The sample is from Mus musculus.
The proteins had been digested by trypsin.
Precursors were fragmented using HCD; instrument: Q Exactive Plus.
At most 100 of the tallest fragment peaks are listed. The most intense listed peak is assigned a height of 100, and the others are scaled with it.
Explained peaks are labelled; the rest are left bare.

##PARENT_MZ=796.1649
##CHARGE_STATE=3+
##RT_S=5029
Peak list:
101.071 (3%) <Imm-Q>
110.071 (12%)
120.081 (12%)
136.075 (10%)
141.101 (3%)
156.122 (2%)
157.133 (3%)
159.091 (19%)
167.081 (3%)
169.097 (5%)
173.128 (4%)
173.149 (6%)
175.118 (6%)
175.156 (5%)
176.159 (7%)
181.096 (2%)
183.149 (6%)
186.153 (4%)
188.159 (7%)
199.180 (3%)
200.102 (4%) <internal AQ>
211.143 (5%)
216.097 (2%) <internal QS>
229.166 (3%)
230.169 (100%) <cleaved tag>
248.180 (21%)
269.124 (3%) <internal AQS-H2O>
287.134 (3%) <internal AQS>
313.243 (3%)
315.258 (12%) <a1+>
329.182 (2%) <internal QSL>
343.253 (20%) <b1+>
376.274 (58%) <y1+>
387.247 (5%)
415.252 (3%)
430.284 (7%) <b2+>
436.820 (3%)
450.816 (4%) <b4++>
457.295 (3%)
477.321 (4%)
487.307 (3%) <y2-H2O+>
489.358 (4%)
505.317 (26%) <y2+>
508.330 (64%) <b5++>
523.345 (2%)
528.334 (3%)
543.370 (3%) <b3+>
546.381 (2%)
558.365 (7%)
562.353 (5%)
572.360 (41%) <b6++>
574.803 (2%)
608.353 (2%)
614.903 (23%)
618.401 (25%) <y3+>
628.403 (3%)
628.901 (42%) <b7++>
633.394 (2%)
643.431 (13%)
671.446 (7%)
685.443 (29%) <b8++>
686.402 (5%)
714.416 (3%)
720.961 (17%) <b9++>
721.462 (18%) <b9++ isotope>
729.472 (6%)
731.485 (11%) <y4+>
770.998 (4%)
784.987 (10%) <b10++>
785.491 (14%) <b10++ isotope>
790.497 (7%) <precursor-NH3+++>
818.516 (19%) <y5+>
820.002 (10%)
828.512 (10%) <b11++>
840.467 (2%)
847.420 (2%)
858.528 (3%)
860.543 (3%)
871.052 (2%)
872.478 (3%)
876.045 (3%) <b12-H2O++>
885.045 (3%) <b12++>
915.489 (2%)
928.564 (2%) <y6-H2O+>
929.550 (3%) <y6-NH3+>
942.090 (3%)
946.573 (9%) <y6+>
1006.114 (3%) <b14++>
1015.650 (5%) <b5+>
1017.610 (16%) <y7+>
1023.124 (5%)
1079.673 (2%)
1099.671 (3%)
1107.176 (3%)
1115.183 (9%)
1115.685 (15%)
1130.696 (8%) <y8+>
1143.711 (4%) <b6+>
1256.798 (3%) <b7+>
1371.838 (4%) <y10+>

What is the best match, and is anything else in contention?
[TMT6plex]-LSLK[TMT6plex]DQLIAQSLLEK[TMT6plex]
Est. probability: 99%
Runners-up: -

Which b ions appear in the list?
b1, b2, b3, b4, b5, b6, b7, b8, b9, b10, b11, b12 and b14.